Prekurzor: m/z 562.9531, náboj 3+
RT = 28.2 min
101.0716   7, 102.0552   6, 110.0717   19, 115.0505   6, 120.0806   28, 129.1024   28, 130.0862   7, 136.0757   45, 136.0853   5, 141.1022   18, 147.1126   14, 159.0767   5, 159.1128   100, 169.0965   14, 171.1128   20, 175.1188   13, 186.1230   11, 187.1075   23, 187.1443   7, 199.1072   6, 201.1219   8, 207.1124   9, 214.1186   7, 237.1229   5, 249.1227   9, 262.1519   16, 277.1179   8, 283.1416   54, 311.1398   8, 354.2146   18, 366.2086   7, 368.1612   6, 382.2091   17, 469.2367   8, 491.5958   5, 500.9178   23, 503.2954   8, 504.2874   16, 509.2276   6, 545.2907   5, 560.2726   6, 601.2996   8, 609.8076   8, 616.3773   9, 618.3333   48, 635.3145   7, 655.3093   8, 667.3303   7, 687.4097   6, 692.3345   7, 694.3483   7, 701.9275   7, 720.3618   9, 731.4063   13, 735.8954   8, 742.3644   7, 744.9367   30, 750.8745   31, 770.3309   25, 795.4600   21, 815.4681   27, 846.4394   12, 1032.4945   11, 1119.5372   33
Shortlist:
#1 SVPANVSGEDINK[GG]SR (confidence 99%)
PTMs: a diglycine remnant of ubiquitin on K13
Molecular formula: C68H115N23O27
Error: +2.5 ppm
Explained intensity: 49%
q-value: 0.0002
Precursor neutral mass: 1685.837 Da
Order taken from the database: S1-V2, P3-N5, G8-E9
Fragment matches: a2 (159.1128), internal PAN (283.1416), y4 (618.3333), y9 (1119.5372), y13^2 (750.8745), b2 (187.1075), y13^3 (500.9178), internal VPAN (382.2091), y3 (504.2874), y2 (262.1519), b2-H2O (169.0965), y5 (731.4063), y1 (175.1188), y6 (846.4394), y8 (1032.4945), y10^2 (609.8076), b5 (469.2367), y4-NH3 (601.2996), y5^2 (366.2086), y13-NH3^2 (742.3644), b8-H2O (694.3483), imm(E) (102.0552), y9^2 (560.2726)

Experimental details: Taxonomy: Arabidopsis thaliana. Experimental condition: material: seedling; treatment: dexamethasone (DEX); dose: 10 uM; time: 6 h; medium: Murashige and Skoog medium; extract: ubiquitin remnant (K-ε-GG) peptide immunoprecipitation. The protein sample was treated with trypsin for digestion. The instrument was Q Exactive Plus, and the fragmentation method was HCD.